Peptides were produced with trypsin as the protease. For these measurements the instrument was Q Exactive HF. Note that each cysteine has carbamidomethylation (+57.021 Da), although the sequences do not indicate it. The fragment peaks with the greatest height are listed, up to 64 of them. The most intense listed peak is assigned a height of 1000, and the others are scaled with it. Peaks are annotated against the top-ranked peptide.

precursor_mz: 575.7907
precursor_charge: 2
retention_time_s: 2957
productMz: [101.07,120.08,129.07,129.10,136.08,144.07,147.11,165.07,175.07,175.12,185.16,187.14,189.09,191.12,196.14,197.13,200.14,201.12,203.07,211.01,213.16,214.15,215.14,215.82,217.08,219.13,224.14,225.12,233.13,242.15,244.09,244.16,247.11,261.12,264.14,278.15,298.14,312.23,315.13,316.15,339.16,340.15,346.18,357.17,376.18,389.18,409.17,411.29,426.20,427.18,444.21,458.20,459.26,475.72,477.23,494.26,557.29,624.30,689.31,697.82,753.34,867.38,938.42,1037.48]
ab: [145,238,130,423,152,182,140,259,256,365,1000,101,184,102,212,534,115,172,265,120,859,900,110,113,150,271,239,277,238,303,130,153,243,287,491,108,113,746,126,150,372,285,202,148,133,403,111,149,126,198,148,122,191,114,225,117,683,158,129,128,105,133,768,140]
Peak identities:
120.08  immonium F
129.10  y1-H2O
147.11  y1
185.16  a2
213.16  b2
315.13  int. ANE
376.18  y3
477.23  y4
624.30  y5
753.34  y6
867.38  y7
938.42  y8
1037.48  y9
Hits:
  IVANEFTNDK	99%
Calculated monoisotopic mass: 1149.5666 Da; Precursor error: +0.2 ppm; Bond coverage: 8 of 9; Neutral mass: 1149.567 Da; Order taken from the database: N8-D9